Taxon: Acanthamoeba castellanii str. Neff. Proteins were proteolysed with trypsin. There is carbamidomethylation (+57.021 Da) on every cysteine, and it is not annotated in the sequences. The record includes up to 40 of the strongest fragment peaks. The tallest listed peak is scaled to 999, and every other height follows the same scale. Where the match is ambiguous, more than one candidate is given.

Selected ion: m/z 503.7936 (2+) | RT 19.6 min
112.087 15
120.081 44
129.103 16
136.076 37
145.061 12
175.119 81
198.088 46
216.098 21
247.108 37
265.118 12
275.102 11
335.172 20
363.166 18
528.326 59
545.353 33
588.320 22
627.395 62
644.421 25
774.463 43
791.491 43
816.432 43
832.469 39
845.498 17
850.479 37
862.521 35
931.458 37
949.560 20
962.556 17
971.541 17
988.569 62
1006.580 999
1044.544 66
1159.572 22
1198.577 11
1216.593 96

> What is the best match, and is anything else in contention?
1) GSAFVTLRR (99%)

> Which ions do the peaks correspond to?
112.09 immonium R-17 | 120.08 immonium F | 145.06 b2 | 175.12 y1 | 198.09 b3-18 | 216.10 b3 | 335.17 a4 | 363.17 b4 | 528.33 y4-17 | 545.35 y4 | 627.40 y5-17 | 644.42 y5 | 774.46 y6-17 | 791.49 y6 | 832.47 b8 | 845.50 y7-17 | 862.52 y7 | 949.56 y8 | 1006.58 precursor